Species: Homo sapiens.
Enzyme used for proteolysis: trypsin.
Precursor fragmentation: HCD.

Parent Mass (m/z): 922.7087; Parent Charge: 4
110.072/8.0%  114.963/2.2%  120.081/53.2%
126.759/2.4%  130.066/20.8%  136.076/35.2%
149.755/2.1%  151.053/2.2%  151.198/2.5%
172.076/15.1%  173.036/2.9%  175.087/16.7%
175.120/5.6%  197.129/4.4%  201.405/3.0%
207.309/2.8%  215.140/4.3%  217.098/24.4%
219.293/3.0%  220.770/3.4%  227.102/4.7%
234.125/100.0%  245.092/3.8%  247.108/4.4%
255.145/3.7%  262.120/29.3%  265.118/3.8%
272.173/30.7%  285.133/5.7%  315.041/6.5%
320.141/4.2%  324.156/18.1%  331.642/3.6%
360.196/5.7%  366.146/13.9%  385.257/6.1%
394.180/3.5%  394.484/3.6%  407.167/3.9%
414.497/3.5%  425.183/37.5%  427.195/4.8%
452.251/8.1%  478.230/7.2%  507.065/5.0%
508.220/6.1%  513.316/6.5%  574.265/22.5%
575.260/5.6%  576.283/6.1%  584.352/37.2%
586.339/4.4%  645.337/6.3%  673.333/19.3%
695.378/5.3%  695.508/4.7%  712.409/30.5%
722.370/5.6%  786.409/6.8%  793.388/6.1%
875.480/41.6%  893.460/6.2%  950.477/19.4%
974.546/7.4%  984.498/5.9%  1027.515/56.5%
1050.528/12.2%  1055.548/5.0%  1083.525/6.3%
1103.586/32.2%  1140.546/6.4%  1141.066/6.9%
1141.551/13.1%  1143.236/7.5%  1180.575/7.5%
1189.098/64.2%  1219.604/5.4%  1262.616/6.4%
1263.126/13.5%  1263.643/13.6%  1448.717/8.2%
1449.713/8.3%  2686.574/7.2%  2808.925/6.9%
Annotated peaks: y1 +R = 175.120; y2 +P = 272.173; y3 +L = 385.257; y4 +Q = 513.316; y5 +A = 584.352; y6 +Q = 712.409; y7 +Y = 875.480; y8 +V = 974.546; y9 +E = 1103.586; y12 +TED = 1448.717; y16++ = 950.477; y21++ = 1189.098; y22++ +F = 1262.616; b2 +NF = 262.120; b3 +Y = 425.183; b9 = 1027.515; y2-NH3 = 255.145; y6-NH3 = 695.378; y19-NH3++ = 1083.525; y21-NH3++ = 1180.575; b2-NH3 = 245.092; b3-H2O = 407.167; b4-H2O = 508.220; a2 = 234.125; internal TL-H2O = 197.129; internal TL = 215.140; internal PE = 227.102; internal YT-H2O = 247.108; internal YT = 265.118; internal PPE = 324.156; internal TSTH = 427.195; internal PPEK = 452.251; internal PPEPG = 478.230; immonium H = 110.072; immonium F = 120.081; immonium Y = 136.076; y22++ 13C = 1263.126; y12 13C = 1449.713
Leading candidate: NFYTLVTSTHFPPEPGPPEKTEDEVYQAQLPR
Estimated confidence: confident, 99%
Chemical formula: C168H247N41O53 | Calculated monoisotopic mass: 3686.7893 Da | Error: +4.4 ppm | Share of listed intensity explained: 68% | Backbone bonds with an ion: 16 of 31 | Protein match: Protein fuzzy homolog (FUZ, Q9BT04) | Position in protein: 332-363 | Protein's organism: Homo sapiens | Neutral mass: 3686.806 Da